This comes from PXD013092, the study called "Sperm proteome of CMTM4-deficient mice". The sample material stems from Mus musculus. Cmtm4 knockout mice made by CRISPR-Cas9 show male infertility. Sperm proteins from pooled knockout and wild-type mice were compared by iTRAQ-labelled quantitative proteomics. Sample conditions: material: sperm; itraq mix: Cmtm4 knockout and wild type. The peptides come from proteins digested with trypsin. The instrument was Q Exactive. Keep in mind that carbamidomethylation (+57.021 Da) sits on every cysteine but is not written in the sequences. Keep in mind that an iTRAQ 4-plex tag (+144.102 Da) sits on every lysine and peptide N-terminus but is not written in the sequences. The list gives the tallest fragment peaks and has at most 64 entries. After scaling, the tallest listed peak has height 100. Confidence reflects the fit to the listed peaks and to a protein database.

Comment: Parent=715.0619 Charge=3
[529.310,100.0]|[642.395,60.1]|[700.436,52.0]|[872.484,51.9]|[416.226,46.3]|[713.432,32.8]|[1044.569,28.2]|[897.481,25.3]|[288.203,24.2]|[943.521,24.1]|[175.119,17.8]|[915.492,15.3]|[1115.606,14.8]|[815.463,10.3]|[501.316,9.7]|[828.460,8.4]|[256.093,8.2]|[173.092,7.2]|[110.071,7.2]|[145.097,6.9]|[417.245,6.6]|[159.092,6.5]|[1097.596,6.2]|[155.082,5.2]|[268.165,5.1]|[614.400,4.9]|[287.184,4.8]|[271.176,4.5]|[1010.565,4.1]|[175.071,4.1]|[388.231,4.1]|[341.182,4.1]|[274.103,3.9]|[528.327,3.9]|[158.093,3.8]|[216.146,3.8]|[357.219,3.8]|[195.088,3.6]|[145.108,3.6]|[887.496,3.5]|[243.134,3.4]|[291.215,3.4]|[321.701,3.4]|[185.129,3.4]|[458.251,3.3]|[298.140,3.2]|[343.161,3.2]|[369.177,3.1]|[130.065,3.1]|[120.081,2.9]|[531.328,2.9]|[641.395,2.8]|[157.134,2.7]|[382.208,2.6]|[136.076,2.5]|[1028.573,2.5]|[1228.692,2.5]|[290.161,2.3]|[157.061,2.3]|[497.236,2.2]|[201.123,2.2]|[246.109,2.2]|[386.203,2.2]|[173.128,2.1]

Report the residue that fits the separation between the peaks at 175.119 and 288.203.
With a residue mass of 113.084, leucine or isoleucine (L/I) matches the gap of 113.084.

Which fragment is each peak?
175.12 -> y1 +R; 288.20 -> y2 +L; 417.25 -> y3 +E; 700.44 -> y6 +GLI; 815.46 -> y7 +D; 872.48 -> y8 +G; 943.52 -> y9 +A; 1044.57 -> y10 +T; 1115.61 -> y11 +A; 1228.69 -> y12 +L; 216.15 -> b1 +A; 287.18 -> b2 +A; 416.23 -> b3 +E; 529.31 -> b4 +L; 642.40 -> b5 +I; 713.43 -> b6 +A; 828.46 -> b7 +N[+0.9840]; 915.49 -> b8 +S; 1028.57 -> b9 +L; 158.09 -> y1-NH3; 271.18 -> y2-NH3; 1097.60 -> y11-H2O; 897.48 -> b8-H2O; 1010.57 -> b9-H2O; 388.23 -> a3; 501.32 -> a4; 614.40 -> a5; 887.50 -> a8; 145.10 -> internal AT-CO; 155.08 -> internal AT-H2O; 157.13 -> internal IA-CO; 173.09 -> internal AT; 173.13 -> internal SL-CO; 185.13 -> internal IA; 201.12 -> internal SL; 243.13 -> internal EL; 256.09 -> internal AN[+0.9840]S-H2O; 274.10 -> internal AN[+0.9840]S; 343.16 -> internal GDGL; 145.11 -> intact tag

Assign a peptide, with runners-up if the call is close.
AAELIAN[+0.9840]SLATAGDGLIELR
Estimated probability: 99%